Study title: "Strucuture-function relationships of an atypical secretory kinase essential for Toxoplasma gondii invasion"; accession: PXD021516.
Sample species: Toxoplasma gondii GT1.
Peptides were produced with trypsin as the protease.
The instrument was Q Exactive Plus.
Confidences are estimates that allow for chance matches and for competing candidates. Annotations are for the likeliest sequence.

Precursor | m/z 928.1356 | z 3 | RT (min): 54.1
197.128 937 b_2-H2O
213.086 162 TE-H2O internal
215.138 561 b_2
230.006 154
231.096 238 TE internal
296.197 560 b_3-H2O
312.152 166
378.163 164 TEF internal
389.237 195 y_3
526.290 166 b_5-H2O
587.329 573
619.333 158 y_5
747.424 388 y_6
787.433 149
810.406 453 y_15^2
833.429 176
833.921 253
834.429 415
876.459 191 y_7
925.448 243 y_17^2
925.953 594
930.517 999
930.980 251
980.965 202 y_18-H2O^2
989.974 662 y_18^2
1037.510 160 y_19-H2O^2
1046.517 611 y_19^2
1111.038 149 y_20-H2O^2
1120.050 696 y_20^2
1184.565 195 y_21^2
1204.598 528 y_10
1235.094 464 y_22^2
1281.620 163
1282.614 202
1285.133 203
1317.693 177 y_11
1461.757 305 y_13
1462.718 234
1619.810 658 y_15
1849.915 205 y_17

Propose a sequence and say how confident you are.
ITVTEFIETEGTGSLNDVEKTELEK - very strong, 99%

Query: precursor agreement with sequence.
Taking 928.1342 as the calculated m/z, the error equals +1.5 ppm.